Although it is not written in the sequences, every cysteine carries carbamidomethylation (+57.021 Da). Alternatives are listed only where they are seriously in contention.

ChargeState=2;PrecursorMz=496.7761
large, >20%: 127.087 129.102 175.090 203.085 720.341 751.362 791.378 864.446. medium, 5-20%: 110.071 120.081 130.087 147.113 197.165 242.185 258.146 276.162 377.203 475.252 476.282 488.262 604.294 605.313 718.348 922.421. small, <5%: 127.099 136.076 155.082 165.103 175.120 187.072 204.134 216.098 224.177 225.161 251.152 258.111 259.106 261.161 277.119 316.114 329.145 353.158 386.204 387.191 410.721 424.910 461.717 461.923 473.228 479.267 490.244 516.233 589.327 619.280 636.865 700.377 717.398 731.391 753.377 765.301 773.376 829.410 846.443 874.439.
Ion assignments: y1 +K (147.113), y4 +AQE (475.252), y5 +E (604.294), y6 +F (751.362), y7 +L (864.446), b2 +KL (242.185), b5 +FEA (589.327), b6 +Q (717.398), b7 +E (846.443), y1-H2O (129.102), y1-NH3 (130.087), y2-H2O (258.146), y3-H2O (386.204), y3-NH3 (387.191), b2-H2O (224.177), b2-NH3 (225.161), b6-NH3 (700.377), b7-NH3 (829.410), precursor-NH3++ (488.262), int. EAQ (329.145), imm. F (120.081)
Best hit: KLFEAQEK
P(correct): 0.99
Theoretical neutral mass: 991.5338 Da; Share of listed intensity explained: 39%; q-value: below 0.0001; Measured neutral mass: 991.538 Da; Order taken from the database: none
Likely also present: AMADEVTEK (2+, m/z 497.23): b2 (203.085), y3 (377.203), y5 (605.313), y6 (720.341), y7 (791.378), y8 (922.421)

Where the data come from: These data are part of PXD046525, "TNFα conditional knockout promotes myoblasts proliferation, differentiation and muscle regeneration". The biological material was derived from Mus musculus. Recorded for this sample: material: primary myoblasts; genotype: floxed control (Tnf flox); time: 2 days differentiation; extract: cytoplasmic protein fraction. Proteolytic enzyme: trypsin. These are HCD spectra acquired on Orbitrap Exploris 480.